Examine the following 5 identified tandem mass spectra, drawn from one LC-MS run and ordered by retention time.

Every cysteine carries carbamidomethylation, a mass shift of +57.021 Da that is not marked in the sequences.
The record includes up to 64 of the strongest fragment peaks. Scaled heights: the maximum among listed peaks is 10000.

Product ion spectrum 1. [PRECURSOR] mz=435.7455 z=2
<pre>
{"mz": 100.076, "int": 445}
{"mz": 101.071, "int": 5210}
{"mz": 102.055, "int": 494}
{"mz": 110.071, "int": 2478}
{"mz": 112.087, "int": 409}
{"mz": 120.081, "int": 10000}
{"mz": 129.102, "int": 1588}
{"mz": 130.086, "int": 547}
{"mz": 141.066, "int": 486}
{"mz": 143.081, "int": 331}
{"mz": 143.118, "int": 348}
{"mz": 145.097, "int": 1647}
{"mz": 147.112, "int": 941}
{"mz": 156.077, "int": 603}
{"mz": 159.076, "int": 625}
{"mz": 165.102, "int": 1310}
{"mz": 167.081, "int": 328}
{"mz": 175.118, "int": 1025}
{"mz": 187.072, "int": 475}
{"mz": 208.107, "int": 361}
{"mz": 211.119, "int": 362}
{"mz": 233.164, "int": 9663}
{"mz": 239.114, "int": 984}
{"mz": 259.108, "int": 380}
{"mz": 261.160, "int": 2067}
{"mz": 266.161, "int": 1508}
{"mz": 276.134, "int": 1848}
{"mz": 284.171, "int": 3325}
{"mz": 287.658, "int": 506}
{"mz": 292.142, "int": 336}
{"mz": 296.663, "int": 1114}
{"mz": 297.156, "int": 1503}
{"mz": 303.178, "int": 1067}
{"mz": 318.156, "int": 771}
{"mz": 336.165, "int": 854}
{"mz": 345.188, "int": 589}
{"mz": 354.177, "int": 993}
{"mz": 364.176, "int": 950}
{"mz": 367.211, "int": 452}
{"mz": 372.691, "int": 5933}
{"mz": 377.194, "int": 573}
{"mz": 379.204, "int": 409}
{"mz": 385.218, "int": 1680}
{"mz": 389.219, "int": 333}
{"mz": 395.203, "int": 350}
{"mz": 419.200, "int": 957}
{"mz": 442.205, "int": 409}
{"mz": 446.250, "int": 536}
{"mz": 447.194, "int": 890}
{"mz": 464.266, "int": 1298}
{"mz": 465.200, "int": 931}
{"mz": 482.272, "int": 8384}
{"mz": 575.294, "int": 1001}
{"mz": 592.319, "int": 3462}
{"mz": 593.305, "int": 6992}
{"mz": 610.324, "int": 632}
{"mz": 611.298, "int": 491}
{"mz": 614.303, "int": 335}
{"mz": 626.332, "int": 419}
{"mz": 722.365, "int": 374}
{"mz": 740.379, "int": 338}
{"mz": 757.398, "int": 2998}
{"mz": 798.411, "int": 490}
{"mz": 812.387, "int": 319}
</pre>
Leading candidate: LFQPTHK - high
Modified residues: none
Ions assigned:
- imm F, 120.081
- a2, 233.164
- y4, 482.272
- y5-NH3, 593.305
- imm Q, 101.071
- y5-H2O, 592.319
- y2, 284.171
- y6, 757.398
- imm H, 110.071
- b2, 261.160
- int(FQ), 276.134
- y3, 385.218
- y1-H2O, 129.102
- y2-H2O, 266.161
- y5-NH3^2, 297.156
- y5-H2O^2, 296.663
- b6-NH3^2, 354.177
- int(TH), 239.114
- y1, 147.112
- int(PTH), 336.165
- int(PTH-H2O), 318.156
- y5, 610.324
- y1-NH3, 130.086
- y3-H2O, 367.211
- y6^2, 379.204
- int(TH-CO), 211.119
- b3, 389.219

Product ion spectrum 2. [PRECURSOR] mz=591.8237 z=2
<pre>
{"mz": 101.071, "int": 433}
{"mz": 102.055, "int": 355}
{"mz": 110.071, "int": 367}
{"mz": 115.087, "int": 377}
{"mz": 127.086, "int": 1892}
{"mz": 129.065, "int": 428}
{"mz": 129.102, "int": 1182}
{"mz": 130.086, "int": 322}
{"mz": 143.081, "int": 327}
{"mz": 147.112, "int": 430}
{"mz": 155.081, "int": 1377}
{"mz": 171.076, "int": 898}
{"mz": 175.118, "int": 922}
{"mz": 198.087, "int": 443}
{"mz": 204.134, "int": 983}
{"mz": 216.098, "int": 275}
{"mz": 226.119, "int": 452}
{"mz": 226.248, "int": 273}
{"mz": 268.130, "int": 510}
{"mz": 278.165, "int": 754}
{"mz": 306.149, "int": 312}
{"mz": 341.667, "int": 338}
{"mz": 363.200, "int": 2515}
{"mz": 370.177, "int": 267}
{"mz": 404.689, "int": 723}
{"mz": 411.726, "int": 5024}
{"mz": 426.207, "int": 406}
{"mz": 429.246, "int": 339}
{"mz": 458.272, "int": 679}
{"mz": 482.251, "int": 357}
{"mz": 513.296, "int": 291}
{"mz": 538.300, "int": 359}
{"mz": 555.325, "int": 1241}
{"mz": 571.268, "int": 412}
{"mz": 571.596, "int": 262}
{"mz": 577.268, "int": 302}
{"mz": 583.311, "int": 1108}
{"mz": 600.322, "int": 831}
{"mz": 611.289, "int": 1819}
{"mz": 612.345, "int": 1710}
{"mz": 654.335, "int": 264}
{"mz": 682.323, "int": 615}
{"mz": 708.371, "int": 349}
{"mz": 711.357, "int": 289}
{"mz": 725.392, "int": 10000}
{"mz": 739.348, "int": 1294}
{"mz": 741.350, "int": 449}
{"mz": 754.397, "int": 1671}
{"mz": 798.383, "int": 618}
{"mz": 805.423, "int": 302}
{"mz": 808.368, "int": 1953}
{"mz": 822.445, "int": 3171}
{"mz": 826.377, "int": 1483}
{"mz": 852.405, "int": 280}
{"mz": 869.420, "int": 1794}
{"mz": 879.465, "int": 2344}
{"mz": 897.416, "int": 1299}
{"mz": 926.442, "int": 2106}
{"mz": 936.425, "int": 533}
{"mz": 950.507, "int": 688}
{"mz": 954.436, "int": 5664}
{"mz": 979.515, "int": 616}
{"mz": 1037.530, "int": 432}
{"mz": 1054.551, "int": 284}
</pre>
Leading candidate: ARVWSPGPQGK - fairly high
Modified residues: none
Ions assigned:
- b7, 754.397
- y1-H2O, 129.102
- y6, 583.311
- y2, 204.134
- b5, 600.322
- b9, 979.515
- imm Q, 101.071
- y1, 147.112
- y4, 429.246
- y1-NH3, 130.086
- b4, 513.296

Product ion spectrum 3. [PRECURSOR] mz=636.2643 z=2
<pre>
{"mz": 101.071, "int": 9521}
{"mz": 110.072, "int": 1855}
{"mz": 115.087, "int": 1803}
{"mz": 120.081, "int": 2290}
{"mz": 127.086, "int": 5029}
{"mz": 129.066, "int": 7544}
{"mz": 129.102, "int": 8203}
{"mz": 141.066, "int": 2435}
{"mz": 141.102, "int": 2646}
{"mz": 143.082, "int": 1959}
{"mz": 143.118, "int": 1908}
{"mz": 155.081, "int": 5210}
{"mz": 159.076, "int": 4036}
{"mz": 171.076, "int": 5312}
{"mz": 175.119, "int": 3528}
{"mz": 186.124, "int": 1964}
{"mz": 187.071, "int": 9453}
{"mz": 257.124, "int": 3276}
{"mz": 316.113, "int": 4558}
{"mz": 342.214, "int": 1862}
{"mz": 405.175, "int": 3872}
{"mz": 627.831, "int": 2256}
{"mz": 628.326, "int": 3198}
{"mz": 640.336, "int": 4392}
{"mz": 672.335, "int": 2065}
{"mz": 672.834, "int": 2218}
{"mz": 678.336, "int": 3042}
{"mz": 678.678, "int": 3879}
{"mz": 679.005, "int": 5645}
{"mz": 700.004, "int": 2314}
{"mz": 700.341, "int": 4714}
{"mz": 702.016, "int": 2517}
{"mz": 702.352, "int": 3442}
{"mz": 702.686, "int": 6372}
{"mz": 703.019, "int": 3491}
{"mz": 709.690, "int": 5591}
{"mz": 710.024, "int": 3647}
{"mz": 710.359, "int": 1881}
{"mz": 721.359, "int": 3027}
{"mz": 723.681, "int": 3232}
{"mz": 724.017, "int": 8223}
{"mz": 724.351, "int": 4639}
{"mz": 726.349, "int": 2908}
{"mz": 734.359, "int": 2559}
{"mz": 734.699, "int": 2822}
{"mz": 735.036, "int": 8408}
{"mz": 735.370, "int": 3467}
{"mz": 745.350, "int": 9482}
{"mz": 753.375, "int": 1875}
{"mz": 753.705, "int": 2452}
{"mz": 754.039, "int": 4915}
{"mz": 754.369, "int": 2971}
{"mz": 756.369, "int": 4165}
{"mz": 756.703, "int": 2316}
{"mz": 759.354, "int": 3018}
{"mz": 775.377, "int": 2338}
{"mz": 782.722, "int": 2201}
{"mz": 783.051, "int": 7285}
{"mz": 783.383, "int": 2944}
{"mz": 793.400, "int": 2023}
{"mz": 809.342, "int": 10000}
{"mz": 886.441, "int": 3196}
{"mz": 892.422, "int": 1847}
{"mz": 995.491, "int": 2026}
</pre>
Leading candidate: GEEFPSM[Oxidation]SESR - fairly high
Modified residues: oxidation on M7
Ions assigned:
- y7, 809.342
- y7-CH4SO, 745.350
- b2, 187.071
- b3, 316.113
- a2, 159.076
- y7^2, 405.175
- y1, 175.119
- imm F, 120.081

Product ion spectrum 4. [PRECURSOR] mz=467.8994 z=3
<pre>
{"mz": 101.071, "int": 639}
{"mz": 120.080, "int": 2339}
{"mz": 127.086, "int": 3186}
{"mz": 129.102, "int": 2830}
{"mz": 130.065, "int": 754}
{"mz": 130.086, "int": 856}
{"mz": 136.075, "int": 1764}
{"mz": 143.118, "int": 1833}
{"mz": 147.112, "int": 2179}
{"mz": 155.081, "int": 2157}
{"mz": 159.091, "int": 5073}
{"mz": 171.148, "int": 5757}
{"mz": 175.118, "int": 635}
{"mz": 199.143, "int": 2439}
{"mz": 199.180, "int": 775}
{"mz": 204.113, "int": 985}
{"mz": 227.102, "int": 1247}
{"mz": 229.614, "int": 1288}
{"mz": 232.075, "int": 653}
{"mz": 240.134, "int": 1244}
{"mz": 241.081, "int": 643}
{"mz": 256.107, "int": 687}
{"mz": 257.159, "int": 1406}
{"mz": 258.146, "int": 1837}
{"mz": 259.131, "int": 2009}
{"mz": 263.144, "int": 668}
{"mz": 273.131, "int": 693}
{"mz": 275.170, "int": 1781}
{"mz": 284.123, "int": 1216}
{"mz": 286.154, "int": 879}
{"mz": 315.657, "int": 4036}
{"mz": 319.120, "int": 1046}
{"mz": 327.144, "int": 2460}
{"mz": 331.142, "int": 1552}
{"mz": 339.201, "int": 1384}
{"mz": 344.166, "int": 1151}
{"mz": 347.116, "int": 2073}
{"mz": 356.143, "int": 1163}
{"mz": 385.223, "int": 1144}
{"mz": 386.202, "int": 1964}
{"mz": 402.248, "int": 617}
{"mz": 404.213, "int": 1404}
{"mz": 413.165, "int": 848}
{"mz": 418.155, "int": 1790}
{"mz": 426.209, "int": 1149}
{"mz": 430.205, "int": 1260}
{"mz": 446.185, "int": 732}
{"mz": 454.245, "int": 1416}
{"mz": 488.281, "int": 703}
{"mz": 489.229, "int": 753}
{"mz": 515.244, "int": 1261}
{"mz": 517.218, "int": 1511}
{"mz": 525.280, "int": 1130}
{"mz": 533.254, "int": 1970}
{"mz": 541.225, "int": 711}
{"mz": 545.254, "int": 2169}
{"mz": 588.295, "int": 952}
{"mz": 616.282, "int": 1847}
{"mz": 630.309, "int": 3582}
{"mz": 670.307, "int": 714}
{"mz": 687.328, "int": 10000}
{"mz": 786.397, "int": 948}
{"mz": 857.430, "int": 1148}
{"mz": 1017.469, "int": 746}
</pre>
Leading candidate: VVWCAVGPEEQK - high
Modified residues: only the fixed ones
Ions assigned:
- y6, 687.328
- a2, 171.148
- imm W, 159.091
- y5^2, 315.657
- y5, 630.309
- int(GP-CO), 127.086
- y1-H2O, 129.102
- b2, 199.143
- y1, 147.112
- b4, 545.254
- int(GP), 155.081
- int(WC), 347.116
- y4, 533.254
- y3-H2O, 386.202
- y2-NH3, 258.146
- int(WCA), 418.155
- y2, 275.170
- int(CAV), 331.142
- int(VWCA), 517.218
- y2-H2O, 257.159
- y3, 404.213
- y4-H2O, 515.244
- int(PE), 227.102
- int(GPE), 284.123
- int(PEE), 356.143
- y6^2, 344.166
- y8, 857.430
- b3, 385.223
- int(WC-CO), 319.120
- y7, 786.397
- int(VW), 286.154
- y1-NH3, 130.086
- int(GPEE), 413.165
- y9, 1017.469
- int(VWC), 446.185
- y6-NH3, 670.307
- int(CA), 232.075
- imm Q, 101.071

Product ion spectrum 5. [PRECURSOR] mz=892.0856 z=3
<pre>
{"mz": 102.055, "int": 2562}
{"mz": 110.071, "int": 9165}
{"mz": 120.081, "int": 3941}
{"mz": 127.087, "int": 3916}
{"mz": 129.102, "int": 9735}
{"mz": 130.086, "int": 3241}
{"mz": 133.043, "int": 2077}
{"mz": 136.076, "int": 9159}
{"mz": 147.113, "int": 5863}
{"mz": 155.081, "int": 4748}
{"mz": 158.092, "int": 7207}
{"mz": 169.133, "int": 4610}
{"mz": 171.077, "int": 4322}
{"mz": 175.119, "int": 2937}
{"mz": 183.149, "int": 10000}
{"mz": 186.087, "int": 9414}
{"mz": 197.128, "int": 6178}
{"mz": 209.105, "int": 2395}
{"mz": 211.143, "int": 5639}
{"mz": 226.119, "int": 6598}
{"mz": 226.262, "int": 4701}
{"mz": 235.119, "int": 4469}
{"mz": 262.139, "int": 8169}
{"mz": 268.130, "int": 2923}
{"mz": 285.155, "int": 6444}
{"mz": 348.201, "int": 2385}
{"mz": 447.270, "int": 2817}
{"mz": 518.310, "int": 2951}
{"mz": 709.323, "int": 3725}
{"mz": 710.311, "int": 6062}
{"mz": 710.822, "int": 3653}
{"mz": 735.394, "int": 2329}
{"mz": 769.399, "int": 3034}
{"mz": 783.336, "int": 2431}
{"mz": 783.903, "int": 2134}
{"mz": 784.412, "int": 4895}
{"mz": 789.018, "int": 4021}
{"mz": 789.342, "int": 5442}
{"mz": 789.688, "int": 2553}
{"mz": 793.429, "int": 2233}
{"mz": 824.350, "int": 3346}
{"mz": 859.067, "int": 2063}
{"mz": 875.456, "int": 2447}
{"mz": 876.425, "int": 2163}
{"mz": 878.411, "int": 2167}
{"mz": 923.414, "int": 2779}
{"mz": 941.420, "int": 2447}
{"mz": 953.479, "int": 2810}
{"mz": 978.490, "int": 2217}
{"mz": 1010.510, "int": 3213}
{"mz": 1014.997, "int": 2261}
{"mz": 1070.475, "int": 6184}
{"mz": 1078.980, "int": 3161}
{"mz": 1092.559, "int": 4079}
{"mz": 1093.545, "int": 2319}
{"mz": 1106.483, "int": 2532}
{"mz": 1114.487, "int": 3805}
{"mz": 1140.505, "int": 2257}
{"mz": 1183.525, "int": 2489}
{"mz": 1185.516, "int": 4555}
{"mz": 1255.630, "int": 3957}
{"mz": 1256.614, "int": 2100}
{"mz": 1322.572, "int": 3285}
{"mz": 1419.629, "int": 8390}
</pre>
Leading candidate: VPLHAFQANNYPHDFVDCSTVDK - high
Modified residues: only the fixed ones
Ions assigned:
- int(PL-CO), 183.149
- y1-H2O, 129.102
- int(AN), 186.087
- imm H, 110.071
- imm Y, 136.076
- y12, 1419.629
- y2, 262.139
- int(AN-CO), 158.092
- y9, 1070.475
- b2, 197.128
- y12^2, 710.311
- y1, 147.113
- int(PL), 211.143
- a2, 169.133
- y10, 1185.516
- int(PH), 235.119
- b10, 1092.559
- y20^3, 789.018
- b11, 1255.630
- imm F, 120.081
- y19^2, 1114.487
- y6, 709.323
- y7, 824.350
- y11, 1322.572
- y1-NH3, 130.086
- y18^2, 1078.980
- b5, 518.310
- b4, 447.270
- y8, 923.414
- y16^2, 941.420
- y13-NH3^2, 783.336
- int(HA), 209.105
- int(PLH), 348.201
- b7, 793.429
- b15^2, 876.425
- imm C(cam), 133.043
- y22^3, 859.067

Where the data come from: Proteins were subjected to digestion with trypsin. For these measurements the instrument was Orbitrap Exploris 480.